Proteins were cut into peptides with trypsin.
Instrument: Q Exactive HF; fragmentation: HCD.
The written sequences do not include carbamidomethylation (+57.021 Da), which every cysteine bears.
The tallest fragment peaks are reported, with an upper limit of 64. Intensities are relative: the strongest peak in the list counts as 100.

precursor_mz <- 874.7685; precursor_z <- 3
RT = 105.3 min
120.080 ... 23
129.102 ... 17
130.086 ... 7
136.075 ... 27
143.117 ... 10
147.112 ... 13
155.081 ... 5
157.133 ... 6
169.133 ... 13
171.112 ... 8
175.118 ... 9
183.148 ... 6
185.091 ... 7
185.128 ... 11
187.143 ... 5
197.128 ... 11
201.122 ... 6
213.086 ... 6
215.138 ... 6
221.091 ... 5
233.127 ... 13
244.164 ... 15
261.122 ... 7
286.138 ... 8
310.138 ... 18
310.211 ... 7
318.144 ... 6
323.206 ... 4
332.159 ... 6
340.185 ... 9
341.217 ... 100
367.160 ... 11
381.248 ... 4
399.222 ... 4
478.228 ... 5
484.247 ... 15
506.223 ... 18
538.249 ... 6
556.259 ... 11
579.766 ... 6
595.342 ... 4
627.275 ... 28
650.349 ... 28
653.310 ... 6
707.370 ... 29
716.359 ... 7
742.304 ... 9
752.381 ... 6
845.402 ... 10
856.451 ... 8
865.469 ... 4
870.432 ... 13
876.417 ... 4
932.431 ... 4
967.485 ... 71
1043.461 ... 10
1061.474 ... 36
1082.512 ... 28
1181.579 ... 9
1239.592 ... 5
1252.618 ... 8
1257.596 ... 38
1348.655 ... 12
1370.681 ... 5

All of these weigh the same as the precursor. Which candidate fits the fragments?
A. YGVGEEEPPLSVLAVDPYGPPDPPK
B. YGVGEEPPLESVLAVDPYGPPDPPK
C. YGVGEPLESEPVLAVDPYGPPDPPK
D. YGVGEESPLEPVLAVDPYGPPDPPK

Candidate C: YGVGEPLESEPVLAVDPYGPPDPPK.

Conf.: 99%
Assigned peaks: 129.102 is y1-H2O; 130.086 is y1-NH3; 136.075 is Imm-Y; 147.112 is y1; 155.081 is GP internal; 157.133 is LA-CO internal; 169.133 is PV-CO internal; 171.112 is y3^2; 185.091 is DP-CO internal; 185.128 is LA internal; 197.128 is PV internal; 213.086 is DP internal; 221.091 is b2; 233.127 is PY-CO internal; 244.164 is y2; 261.122 is PY internal; 286.138 is VGE internal; 310.138 is PPD internal; 310.211 is PVL internal; 318.144 is PYG internal; 323.206 is y3-H2O; 340.185 is EPL internal; 341.217 is y3; 367.160 is GPPD internal; 381.248 is PVLA internal; 399.222 is LAVD internal; 478.228 is a5; 484.247 is y9^2; 506.223 is b5; 556.259 is PLESE internal; 595.342 is PVLAVD internal; 627.275 is PYGPPD internal; 650.349 is y6; 653.310 is PLESEP internal; 707.370 is y7; 716.359 is b7; 845.402 is b8; 870.432 is y8; 932.431 is b9; 967.485 is y9; 1043.461 is b10-H2O; 1061.474 is b10; 1082.512 is y10; 1181.579 is y11; 1239.592 is b12-H2O; 1252.618 is y12; 1257.596 is b12; 1370.681 is b13